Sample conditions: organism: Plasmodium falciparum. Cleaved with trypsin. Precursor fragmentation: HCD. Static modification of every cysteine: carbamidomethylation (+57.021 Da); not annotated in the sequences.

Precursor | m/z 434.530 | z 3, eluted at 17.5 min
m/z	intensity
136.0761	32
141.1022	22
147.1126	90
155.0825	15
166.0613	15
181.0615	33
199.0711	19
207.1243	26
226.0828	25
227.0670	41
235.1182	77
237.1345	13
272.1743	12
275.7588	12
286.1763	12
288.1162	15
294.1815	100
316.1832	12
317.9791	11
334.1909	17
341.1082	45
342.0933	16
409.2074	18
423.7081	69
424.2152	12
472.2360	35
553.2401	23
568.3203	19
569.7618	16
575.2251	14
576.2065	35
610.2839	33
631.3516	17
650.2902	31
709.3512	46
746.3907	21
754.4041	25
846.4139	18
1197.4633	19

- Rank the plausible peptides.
  QDDPHVSNDFK
Certainty: 99%
Other possibilities: none

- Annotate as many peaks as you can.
  147.1126 y1, 294.1815 y2, 409.2074 y3, 610.2839 y5, 709.3512 y6, 846.4139 y7, 423.7081 y7 2+, 472.2360 y8 2+, 226.0828 b2-H2O, 227.0670 b2-NH3, 341.1082 b3-H2O, 342.0933 b3-NH3, 575.2251 b5-H2O, 576.2065 b5-NH3, 288.1162 b5-H2O 2+, 207.1243 int. PH-CO, 235.1182 int. PH, 237.1345 int. HV, 650.2902 int. PHVSND

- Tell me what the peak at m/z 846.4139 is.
  At m/z 846.4139: y7, corresponding to the last 7 residues (HVSNDFK), charge 1+.